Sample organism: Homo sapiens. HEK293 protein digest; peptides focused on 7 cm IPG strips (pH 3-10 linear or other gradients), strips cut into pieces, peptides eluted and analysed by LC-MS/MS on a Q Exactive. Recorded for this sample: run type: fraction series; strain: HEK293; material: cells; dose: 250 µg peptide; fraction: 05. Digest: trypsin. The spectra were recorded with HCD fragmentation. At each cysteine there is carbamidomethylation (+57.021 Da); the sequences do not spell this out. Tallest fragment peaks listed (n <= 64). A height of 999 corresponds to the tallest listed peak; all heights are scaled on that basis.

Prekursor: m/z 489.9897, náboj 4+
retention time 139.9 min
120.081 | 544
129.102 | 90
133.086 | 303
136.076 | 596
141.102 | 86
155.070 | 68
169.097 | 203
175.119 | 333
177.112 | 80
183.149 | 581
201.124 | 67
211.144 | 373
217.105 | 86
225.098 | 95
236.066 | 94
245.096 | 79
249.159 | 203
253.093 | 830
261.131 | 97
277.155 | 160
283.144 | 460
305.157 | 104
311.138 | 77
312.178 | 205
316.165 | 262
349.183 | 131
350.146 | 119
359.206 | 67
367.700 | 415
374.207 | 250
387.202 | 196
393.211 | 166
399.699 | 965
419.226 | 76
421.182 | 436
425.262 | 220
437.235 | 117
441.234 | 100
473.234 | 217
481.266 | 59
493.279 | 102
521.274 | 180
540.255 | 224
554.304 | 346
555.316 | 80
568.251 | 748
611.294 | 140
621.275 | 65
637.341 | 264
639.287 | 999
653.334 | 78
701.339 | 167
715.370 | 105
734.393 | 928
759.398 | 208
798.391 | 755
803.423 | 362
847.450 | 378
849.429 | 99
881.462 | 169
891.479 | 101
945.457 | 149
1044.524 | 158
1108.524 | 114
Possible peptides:
1. DHPAFAPLYFPM(ox)ELHR (confident)
Mods: oxidation on M12 | Bonds covered: 13 of 15 | Protein match: Heme oxygenase 2 (HMOX2, P30519) | Order not fixed by the main ion series: D1-H2, P7-L8
Peak labels: [(175.12, "y(1)"), (312.18, "y(2)"), (425.26, "y(3)"), (554.30, "y(4)"), (701.34, "y(5)"), (798.39, "y(6)"), (399.70, "y(6)^2"), (945.46, "y(7)"), (473.23, "y(7)^2"), (1108.52, "y(8)"), (253.09, "b(2)"), (350.15, "b(3)"), (421.18, "b(4)"), (568.25, "b(5)"), (639.29, "b(6)"), (849.43, "b(8)"), (637.34, "y(5)-64"), (734.39, "y(6)-64"), (367.70, "y(6)-64^2"), (881.46, "y(7)-64"), (441.23, "y(7)-64^2"), (1044.52, "y(8)-64"), (621.28, "b(6)-18"), (225.10, "a(2)"), (540.26, "a(5)"), (611.29, "a(6)"), (141.10, "int(PA-28)"), (169.10, "int(PA)"), (183.15, "int(PL-28)"), (211.14, "int(PL)"), (245.10, "int(PM(ox))"), (249.16, "int(LY-28)"), (277.16, "int(LY)"), (283.14, "int(YF-28)"), (311.14, "int(YF)"), (316.17, "int(PAF)"), (374.21, "int(PLY)"), (387.20, "int(PAFA)"), (521.27, "int(PLYF)"), (120.08, "Imm-F"), (136.08, "Imm-Y")]